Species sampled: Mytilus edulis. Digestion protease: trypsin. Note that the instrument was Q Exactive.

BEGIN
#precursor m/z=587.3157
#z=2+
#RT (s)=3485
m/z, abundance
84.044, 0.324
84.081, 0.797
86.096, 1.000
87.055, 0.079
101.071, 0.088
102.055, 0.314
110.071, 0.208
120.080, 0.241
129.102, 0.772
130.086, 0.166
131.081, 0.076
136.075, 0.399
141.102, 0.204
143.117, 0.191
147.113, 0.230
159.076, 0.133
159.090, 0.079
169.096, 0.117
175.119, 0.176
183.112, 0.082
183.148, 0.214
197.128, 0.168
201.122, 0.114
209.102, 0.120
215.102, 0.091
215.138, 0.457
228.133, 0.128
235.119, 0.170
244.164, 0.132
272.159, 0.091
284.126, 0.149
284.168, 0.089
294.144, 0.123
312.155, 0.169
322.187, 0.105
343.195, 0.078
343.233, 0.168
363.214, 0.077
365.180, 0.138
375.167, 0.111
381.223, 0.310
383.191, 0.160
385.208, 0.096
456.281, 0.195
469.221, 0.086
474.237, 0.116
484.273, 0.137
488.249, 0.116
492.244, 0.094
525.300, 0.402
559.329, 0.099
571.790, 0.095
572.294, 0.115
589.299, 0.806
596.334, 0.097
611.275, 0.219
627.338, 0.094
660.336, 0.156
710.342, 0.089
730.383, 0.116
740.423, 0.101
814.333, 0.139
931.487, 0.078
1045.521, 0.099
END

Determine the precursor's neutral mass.
1172.617 Da, where the mass equals 2 times (m/z − 1.00728).

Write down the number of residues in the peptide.
It has 11 residues.

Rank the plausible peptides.
EISALAPPTM(ox)K, secure

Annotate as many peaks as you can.
immonium E-H2O 84.044, immonium K-NH3 84.081, immonium L/I 86.096, a1 102.055, y1-H2O 129.102, y1-NH3 130.086, y1 147.113, a2 215.138, internal ISA 272.159, y2 294.144, b3-H2O 312.155, internal SALA 343.195, b4-H2O 383.191, y4-H2O 474.237, y4 492.244, y5-CH4SO 525.300, y5 589.299, y6-CH4SO 596.334, y6 660.336, y9 931.487

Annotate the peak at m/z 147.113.
Peak m/z 147.113 -> y1: the last residue (K), charge 1+.

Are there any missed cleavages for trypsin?
None were missed.